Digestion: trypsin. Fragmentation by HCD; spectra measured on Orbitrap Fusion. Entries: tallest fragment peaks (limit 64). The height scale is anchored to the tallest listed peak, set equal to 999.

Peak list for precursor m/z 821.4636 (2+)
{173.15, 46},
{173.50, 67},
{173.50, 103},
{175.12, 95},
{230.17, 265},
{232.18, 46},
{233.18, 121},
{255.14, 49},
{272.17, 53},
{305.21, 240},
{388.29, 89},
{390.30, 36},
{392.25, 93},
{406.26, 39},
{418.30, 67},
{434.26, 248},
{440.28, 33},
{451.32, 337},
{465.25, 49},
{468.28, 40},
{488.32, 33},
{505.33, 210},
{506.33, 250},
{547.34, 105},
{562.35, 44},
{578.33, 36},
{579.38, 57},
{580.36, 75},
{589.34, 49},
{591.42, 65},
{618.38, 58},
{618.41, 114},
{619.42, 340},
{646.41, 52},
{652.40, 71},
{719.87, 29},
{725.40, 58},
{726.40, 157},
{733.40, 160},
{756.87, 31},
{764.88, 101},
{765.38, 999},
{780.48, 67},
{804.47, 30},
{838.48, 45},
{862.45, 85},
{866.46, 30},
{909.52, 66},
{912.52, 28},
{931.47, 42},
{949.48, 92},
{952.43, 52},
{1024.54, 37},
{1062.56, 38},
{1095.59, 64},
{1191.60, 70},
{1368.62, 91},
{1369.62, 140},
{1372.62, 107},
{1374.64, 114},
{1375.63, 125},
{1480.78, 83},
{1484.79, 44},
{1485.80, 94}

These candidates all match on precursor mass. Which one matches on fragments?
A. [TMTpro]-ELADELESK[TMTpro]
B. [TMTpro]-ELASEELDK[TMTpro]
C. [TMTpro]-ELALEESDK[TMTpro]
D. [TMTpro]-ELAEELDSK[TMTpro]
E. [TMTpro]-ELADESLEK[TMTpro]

E: [TMTpro]-ELADESLEK[TMTpro]. Match counts for b and y ions: 11 for A, 7 for B, 7 for C, 7 for D and 14 for E.

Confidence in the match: firm
Fragment assignments: 305.21 (cleaved tag) | 406.26 (a1) | 434.26 (b1) | 451.32 (y1) | 547.34 (b2) | 562.35 (y2-H2O) | 580.36 (y2) | 618.38 (b3) | 733.40 (b4) | 780.48 (y4) | 862.45 (b5) | 909.52 (y5) | 931.47 (b6-H2O) | 949.48 (b6) | 1024.54 (y6) | 1062.56 (b7) | 1095.59 (y7) | 1191.60 (b8)